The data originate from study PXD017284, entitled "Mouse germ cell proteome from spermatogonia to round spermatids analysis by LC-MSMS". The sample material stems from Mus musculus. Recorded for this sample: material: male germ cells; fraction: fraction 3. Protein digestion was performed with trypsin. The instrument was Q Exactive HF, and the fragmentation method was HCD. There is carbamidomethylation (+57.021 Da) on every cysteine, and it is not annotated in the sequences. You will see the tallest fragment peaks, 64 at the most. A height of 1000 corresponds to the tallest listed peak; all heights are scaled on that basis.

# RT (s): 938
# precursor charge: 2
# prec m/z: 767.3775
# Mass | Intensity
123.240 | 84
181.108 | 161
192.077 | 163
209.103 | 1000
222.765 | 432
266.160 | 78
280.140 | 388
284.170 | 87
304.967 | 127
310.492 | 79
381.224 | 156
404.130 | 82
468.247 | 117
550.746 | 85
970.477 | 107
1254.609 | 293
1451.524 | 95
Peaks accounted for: y2 +HK (284.170), y3 +P (381.224), y9 (970.477), b2 +AH (209.103), b3 +A (280.140), y2-18 (266.160), a2 (181.108)
Peptide: AHAGQVTCVAASPHK - 90%
Modified residues: only the fixed ones
Molecular formula: C64H104N22O20S
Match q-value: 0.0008
From protein: Methylosome protein WDR77 (Wdr77, Q99J09)
Protein positions: 165-179
Organism: Mus musculus
Order taken from the database: A1-H2, G4-V6, T7-S12, H14-K15